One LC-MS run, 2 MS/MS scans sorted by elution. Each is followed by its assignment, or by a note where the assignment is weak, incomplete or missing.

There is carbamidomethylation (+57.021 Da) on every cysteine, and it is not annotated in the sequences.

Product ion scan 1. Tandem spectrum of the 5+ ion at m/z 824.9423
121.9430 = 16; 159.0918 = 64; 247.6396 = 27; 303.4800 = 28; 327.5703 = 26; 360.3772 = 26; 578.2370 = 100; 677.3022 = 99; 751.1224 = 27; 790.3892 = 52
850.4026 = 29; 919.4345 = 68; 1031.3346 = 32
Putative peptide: QHMENEMAHYACDCWDAESKTSYGWIEIVGCADR with an M+1 precursor
Confidence in the match: 55%
Could also be: none
Explained peaks: y5 at 578.2370; y6 at 677.3022; y7 at 790.3892; y8 at 919.4345; b16-NH3^2+ at 1031.3346; Imm-W at 159.0918

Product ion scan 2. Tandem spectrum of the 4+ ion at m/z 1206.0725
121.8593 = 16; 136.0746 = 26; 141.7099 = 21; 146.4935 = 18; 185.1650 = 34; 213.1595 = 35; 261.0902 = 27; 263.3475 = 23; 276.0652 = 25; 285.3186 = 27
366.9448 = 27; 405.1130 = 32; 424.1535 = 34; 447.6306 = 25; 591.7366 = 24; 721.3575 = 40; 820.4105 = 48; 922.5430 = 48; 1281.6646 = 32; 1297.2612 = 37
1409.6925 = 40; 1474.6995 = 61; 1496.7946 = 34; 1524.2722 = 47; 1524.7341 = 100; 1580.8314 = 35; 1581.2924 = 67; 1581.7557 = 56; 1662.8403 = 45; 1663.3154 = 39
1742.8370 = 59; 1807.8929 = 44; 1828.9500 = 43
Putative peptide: LVMEYLAICDECYITEMEMLLN(deam)EKGEFTIETEGKTFQLTK
Confidence in the match: 40%
Could also be: LVMEYLAICDECYITEMEMLLNEKGEFTIETEGKTFQLTK with an M+1 precursor (prob. 5%)
A deamidated peptide is hard to tell from a heavier isotope of the unmodified one.
Explained peaks under the best match: y8 at 922.5430; y11 at 1281.6646; y16 at 1828.9500; y24^2+ at 1409.6925; y26^2+ at 1524.7341; y27^2+ at 1581.2924; y28^2+ at 1662.8403; y29^2+ at 1742.8370; b2 at 213.1595; a2 at 185.1650; int ME at 261.0902; int CD at 276.0652; int MEY at 424.1535; Imm-Y at 136.0746

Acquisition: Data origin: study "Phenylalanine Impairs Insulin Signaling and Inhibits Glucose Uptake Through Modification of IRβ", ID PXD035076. Sample organism: Homo sapiens. The study asks whether phenylalanine impairs insulin signalling by modifying the insulin receptor. FLAG-tagged insulin receptor was expressed in HepG2 cells grown without or with methyl-phenylalanine, immunoprecipitated and analysed by LC-MS/MS to detect phenylalanylation of lysine 1057/1079 of the receptor beta chain. FLAG-tagged insulin receptor expressed in HepG2 cells, anti-FLAG magnetic bead pulldown, on-bead trypsin digestion; data-dependent LC-MS/MS on Orbitrap Fusion Lumos with HCD, compared against synthetic standard peptides. The peptides come from proteins digested with trypsin. The spectra come from Orbitrap Fusion Lumos, and fragmentation was by HCD.